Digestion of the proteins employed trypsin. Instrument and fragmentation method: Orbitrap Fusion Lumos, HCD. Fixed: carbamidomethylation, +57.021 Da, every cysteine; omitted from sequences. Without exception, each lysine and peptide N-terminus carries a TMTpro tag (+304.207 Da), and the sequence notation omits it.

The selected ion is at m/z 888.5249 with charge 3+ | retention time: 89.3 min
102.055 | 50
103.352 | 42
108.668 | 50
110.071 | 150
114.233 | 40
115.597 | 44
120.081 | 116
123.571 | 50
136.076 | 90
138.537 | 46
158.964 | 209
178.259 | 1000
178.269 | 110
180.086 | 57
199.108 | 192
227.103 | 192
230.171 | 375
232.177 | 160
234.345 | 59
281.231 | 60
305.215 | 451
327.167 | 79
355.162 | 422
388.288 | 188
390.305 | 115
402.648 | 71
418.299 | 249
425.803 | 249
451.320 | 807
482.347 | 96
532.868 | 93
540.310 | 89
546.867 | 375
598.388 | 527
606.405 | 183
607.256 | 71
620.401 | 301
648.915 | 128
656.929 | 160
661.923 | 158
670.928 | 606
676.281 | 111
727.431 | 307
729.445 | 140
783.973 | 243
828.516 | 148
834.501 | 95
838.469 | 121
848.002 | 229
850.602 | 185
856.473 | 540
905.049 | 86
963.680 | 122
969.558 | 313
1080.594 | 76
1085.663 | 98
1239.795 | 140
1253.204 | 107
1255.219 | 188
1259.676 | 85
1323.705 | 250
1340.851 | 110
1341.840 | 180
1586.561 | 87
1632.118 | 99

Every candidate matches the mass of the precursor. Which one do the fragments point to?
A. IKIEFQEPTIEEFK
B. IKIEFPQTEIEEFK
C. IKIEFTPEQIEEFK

Answer: C
b and y ions matched in the spectrum: 14 for A, 14 for B and 18 for C.

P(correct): 99%
Fragment ions: 102.055: immonium E | 120.081: immonium F | 199.108: internal TP | 227.103: internal PE | 305.215: whole tag | 355.162: internal PEQ | 390.305: a1 | 418.299: b1 | 425.803: b2++ | 451.320: y1 | 482.347: b3++ | 540.310: y6-H2O++ | 546.867: b4++ | 598.388: y2 | 620.401: b5++ | 661.923: b6-H2O++ | 670.928: b6++ | 727.431: y3 | 783.973: b8++ | 838.469: y4-H2O | 848.002: b9++ | 850.602: b2 | 856.473: y4 | 963.680: b3 | 969.558: y5 | 1080.594: y6-NH3 | 1239.795: b5 | 1323.705: y8 | 1340.851: b6